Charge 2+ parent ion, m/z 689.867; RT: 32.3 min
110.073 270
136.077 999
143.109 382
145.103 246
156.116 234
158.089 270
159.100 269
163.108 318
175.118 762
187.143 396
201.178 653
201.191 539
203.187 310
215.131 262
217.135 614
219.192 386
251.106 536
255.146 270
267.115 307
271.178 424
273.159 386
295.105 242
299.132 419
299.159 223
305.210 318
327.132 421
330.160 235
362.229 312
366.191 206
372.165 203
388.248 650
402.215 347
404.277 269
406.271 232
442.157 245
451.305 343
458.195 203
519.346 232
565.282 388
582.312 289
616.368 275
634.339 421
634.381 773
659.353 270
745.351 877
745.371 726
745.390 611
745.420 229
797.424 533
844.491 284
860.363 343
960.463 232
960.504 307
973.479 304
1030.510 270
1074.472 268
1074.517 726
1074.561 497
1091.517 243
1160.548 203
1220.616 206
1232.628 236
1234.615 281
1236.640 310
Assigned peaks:
- y1 +R, 175.118
- y4 +YML, 582.312
- y5 +Y, 745.371
- y7 +LD, 973.479
- b2 +[+304.2054]-TL, 519.346
- b3 +D, 634.381
- b4 +Y, 797.424
- b5 +Y, 960.504
- b6 +M, 1091.517
- y2-NH3, 271.178
- y3-NH3, 402.215
- y4-NH3, 565.282
- b3-H2O, 616.368
- Y immonium, 136.077
- whole tag, 305.210
Call: [+304.2054]-TLDYYMLR
How sure: almost certain
Mods: an iTRAQ 8-plex tag on the N-terminus; Chemical formula: C56[13C]7H99N14[15N]O17S; Monoisotopic mass: 1377.7269 Da; Share of listed intensity explained: 29%; Cleavages seen: 7 of 7; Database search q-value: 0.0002; Protein's organism: Rattus norvegicus; Order not fixed by the main ion series: none

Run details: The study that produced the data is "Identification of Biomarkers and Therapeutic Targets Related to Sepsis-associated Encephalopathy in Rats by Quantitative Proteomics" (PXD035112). Sample from Rattus norvegicus. Experimental condition: strain: Sprague-Dawley; material: whole brain tissue; time: 24 h after surgery; mixed groups: cecal ligation and puncture sepsis and sham surgery. Digestion was done with trypsin. MS instrument: TripleTOF 5600.